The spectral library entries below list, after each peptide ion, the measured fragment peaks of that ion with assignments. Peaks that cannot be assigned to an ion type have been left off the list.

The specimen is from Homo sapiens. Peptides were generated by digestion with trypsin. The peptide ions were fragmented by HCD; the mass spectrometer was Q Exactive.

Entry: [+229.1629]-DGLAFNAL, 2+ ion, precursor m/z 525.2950
120.081 100 F immonium
132.103 10 y1
158.092 3 internal NA-CO
186.087 3 internal NA
203.139 3 y2
230.170 9 cleaved tag
262.118 7 internal FN
345.196 6 b1
402.218 16 b2
487.311 17 a3
515.303 50 b3
558.347 11 a4
586.340 84 b4
733.406 24 b5
847.445 14 b6
Confidence in the match: 98%

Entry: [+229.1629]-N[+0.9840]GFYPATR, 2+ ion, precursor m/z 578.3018
112.087 4 R-NH3 immonium
120.081 8 F immonium
136.076 16 Y immonium
158.092 9 y1-NH3
175.119 36 y1
230.170 100 cleaved tag
259.139 6 y2-NH3
270.145 3 internal PAT
345.197 31 b1
402.221 4 b2
427.229 13 y4-NH3
444.251 7 y4
521.293 7 a3
549.287 18 b3
607.321 3 y5
684.355 11 a4
712.349 29 b4
811.408 40 y7
852.446 4 a6
880.438 6 b6
981.477 5 b7
Confidence in the match: 99%